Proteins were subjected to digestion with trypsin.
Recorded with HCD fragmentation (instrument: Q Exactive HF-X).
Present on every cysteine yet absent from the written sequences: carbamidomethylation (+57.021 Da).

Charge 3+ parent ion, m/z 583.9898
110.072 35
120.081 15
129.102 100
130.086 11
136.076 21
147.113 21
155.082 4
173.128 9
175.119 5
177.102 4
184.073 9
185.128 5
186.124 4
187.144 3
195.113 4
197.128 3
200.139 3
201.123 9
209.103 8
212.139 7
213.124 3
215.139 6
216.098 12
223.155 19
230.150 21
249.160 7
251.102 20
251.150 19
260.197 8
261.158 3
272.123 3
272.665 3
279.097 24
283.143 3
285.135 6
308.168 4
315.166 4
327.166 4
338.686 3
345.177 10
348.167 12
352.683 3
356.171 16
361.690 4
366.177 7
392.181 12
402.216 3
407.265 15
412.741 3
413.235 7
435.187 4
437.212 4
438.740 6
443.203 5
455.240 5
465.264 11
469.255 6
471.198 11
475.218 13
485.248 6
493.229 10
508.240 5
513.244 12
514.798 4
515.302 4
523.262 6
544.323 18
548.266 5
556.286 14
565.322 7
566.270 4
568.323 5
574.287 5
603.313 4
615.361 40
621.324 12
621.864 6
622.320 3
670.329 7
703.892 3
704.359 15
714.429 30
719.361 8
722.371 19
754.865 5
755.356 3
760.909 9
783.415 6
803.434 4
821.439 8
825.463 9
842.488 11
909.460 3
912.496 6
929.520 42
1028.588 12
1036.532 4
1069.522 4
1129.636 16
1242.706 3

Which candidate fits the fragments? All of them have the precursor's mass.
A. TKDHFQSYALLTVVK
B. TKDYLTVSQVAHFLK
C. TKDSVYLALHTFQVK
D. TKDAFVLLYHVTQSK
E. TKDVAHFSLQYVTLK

Best fit: B
Tally of matched b and y ions: 5 for A, 24 for B, 5 for C, 4 for D and 5 for E.

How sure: high, 99%
Explained peaks:
y(1) 147.113
y(2) 260.197
y(3) 407.265
y(4) 544.323
y(4)++ 272.665
y(5) 615.361
y(6) 714.429
y(7) 842.488
y(8) 929.520
y(8)++ 465.264
y(9) 1028.588
y(9)++ 514.798
y(10) 1129.636
y(10)++ 565.322
y(11)++ 621.864
y(13)++ 760.909
b(2) 230.150
b(3) 345.177
b(4) 508.240
b(5) 621.324
b(6) 722.371
b(6)++ 361.690
b(7) 821.439
b(9) 1036.532
y(1)-H2O 129.102
y(1)-NH3 130.086
y(7)-NH3 825.463
y(7)-NH3++ 413.235
y(8)-NH3 912.496
b(2)-H2O 212.139
b(2)-NH3 213.124
b(3)-H2O 327.166
b(5)-H2O 603.313
b(6)-H2O 704.359
b(6)-H2O++ 352.683
b(7)-H2O 803.434
b(7)-H2O++ 402.216
TV-CO internal 173.128
LT-CO internal 187.144
LT-H2O internal 197.128
TV internal 201.123
AH internal 209.103
LT internal 215.139
SQ internal 216.098
DY-CO internal 251.102
FL internal 261.158
DY internal 279.097
HF internal 285.135
VSQ internal 315.166
AHF internal 356.171
DYL internal 392.181
VAHF internal 455.240
AHFL internal 469.255
DYLT internal 493.229
immonium H 110.072
immonium F 120.081
immonium Y 136.076
y(9)++ isotope 515.302